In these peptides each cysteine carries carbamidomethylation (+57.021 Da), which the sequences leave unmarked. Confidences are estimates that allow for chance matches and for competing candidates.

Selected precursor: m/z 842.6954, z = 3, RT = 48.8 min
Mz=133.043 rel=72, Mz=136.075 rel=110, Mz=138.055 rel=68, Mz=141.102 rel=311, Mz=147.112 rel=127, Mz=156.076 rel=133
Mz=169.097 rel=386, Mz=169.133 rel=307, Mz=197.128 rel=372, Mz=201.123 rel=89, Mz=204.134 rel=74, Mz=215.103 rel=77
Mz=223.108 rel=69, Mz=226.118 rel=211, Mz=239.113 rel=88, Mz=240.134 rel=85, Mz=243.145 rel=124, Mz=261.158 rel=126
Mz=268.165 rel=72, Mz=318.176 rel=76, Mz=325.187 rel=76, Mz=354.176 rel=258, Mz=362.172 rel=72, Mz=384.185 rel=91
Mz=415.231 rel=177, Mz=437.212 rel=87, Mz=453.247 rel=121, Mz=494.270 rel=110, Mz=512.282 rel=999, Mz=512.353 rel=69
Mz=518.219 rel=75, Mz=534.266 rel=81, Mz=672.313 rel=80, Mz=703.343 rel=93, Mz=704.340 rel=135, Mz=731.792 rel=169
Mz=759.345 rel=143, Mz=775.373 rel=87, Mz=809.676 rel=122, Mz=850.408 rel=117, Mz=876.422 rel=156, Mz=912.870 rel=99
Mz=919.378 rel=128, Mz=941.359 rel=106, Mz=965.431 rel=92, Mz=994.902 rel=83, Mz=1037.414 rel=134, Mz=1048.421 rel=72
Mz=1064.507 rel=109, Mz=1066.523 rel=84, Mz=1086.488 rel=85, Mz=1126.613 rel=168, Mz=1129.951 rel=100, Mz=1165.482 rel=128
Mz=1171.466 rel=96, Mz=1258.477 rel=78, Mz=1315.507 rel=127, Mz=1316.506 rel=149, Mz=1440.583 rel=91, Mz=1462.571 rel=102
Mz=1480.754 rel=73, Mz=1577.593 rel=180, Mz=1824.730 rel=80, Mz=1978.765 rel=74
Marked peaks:
133.043: C(cam) immonium
136.075: Y immonium
141.102: internal-PA-CO
147.112: y1
169.097: internal-PA
169.133: a2
197.128: b2
204.134: y2
215.103: internal-VD
226.118: internal-PAG
243.145: y3-H2O
261.158: y3
268.165: b3
318.176: y4
325.187: b4
354.176: internal-PAGQ
362.172: internal-FVD
415.231: y5
453.247: b5
512.282: y6
672.313: y7
703.343: b7
731.792: y14 2+
759.345: y8
809.676: y23 3+
850.408: b8
919.378: y9
1037.414: y19 2+
1064.507: b10
1129.951: y21 2+
1165.482: y22 2+
1171.466: y11
1258.477: y12
1315.507: y13
1316.506: y13 isotope
1462.571: y14
1577.593: y15
Interpretation: VPAGQSYFVDFGSTECSCPPGGGK plus a sodium ion in place of a proton (+21.982 Da), site not determined
ID confidence: 90%
Source protein: Fibulin-2 (Fbln2, P37889)
Location: 82-105
Observed mass: 2525.064 Da

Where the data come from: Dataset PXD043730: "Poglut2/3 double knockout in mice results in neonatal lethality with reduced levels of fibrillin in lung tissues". Species: Mus musculus. The digesting enzyme was trypsin. The mass spectrometer used was Q Exactive, with HCD as the fragmentation method.